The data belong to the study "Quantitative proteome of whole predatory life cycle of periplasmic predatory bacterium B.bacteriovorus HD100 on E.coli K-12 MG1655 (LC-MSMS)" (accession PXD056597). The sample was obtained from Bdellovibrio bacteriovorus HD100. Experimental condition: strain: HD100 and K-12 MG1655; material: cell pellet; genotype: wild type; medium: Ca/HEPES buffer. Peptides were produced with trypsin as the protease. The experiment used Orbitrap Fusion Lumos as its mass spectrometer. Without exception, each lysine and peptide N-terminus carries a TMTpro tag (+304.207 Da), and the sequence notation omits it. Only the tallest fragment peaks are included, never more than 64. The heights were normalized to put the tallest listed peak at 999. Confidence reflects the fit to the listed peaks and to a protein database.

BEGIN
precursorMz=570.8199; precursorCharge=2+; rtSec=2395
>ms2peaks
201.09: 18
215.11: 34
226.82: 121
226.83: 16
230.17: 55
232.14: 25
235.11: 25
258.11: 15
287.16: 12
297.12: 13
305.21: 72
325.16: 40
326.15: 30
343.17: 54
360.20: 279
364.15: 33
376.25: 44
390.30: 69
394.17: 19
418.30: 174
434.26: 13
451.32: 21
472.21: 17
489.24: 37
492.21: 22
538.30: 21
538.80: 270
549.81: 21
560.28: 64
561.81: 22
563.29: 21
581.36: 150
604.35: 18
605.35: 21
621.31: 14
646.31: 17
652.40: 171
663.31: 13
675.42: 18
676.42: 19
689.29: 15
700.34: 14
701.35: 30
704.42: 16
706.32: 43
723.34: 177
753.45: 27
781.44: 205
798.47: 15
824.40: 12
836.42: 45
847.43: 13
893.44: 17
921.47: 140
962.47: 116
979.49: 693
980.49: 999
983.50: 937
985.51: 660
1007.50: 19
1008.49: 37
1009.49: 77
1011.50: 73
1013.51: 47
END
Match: IYAEQGR [0.99]
Chemical formula: C44[13C]7H82N12[15N]2O15
Explained intensity: 26%
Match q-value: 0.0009
Protein: Apolipoprotein N-acyltransferase (lnt, P61032)
Position in protein: 257-263
Stretches of unproven order: G6-R7
Labelled peaks:
m/z 215.11: y(2)-17
m/z 232.14: y(2)
m/z 305.21: intact tag
m/z 343.17: y(3)-17
m/z 360.20: y(3)
m/z 364.15: YAE internal
m/z 390.30: a(1)
m/z 418.30: b(1)
m/z 472.21: y(4)-17
m/z 489.24: y(4)
m/z 492.21: YAEQ internal
m/z 560.28: y(5)
m/z 561.81: parent-18^2
m/z 581.36: b(2)
m/z 652.40: b(3)
m/z 706.32: y(6)-17
m/z 723.34: y(6)
m/z 753.45: a(4)
m/z 781.44: b(4)